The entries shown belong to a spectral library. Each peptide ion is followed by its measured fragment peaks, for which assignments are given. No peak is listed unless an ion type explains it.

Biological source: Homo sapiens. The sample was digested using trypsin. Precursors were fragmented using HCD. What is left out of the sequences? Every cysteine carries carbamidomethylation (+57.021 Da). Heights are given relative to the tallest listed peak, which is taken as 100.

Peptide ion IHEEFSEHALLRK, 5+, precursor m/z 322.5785
102.0559 12 E immonium
110.0722 61 H immonium
120.0817 100 F immonium
129.1031 8 y1-H2O
130.0871 6 y1-NH3
147.1136 6 y1
181.1096 4 int. HA-CO
189.0881 8 int. SE-CO
209.1038 8 int. HA
217.0829 3 int. SE
239.1152 3 int. HE-CO
246.4988 7 y6 3+
249.0992 13 int. HE-H2O
251.1516 18 b2
265.1955 3 y4 2+
267.1100 14 int. HE
300.7146 5 y5 2+
303.2153 5 y2
318.5240 11 y8 3+
336.1315 5 int. SEH-H2O
354.1426 6 int. SEH
369.2446 30 y6 2+
378.1427 13 int. HEE-H2O
380.1949 12 b3
396.1532 7 int. HEE
416.2996 14 y3
424.7606 8 y7-H2O 2+
433.7656 4 y7 2+
477.2827 17 y8 2+
509.2375 4 b4
529.3849 11 y4
600.4221 20 y5
737.4826 3 y6
How sure: 99%

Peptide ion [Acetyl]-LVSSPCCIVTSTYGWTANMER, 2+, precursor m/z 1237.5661
175.1192 28 y1
185.1652 34 int. IV-CO
213.1600 34 int. IV
230.0954 5 int. PC-CO
258.0902 27 int. PC
304.1619 6 y2
342.2022 4 b3
373.1903 3 int. CIV
418.1222 31 int. PCC
435.2033 12 y3
531.2028 32 int. PCCI
532.2130 6 y4-NH3
549.2480 19 y4
620.2799 26 y5
630.2759 29 int. PCCIV
721.3304 46 y6
731.3173 5 int. PCCIVT
828.3409 15 b7-H2O
846.3517 4 b7
907.4056 6 y7
959.4183 4 b8
964.4341 53 y8
1127.4907 38 y9
1228.5406 31 y10
1315.5750 56 y11
1416.6205 100 y12
1515.6879 75 y13
1628.7896 18 y14
1788.7838 16 y15
2045.8547 15 y17
How sure: 99%

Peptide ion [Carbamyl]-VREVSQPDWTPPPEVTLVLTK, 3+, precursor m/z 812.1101
101.0721 9 Q immonium
102.0557 14 E immonium
129.1032 25 y1-H2O
130.0870 15 y1-NH3
147.1137 35 y1
159.0926 50 W immonium
171.1140 12 int. TP-CO
183.1142 6 int. VT-H2O
185.1659 24 int. LV-CO
187.1088 9 int. VS
195.1144 6 int. PP
199.1088 7 int. TP
201.1239 11 int. VT
213.0880 24 int. PD
213.1603 12 int. LV
215.1404 11 int. TL
227.1042 8 int. PE
229.1198 9 int. EV
248.1617 13 y2
399.1688 9 int. PDW
500.3093 18 y9 2+
527.2969 9 b4
548.8379 69 y10 2+
570.7764 9 b9 2+
597.3645 100 y11 2+
614.3242 7 b5
742.3879 55 b6
937.4377 8 b8-NH3
954.4697 30 b8
999.6218 21 y9
1096.6772 21 y10
1193.7222 48 y11
1224.5748 8 b10-NH3
1241.5963 15 b10
How sure: 99%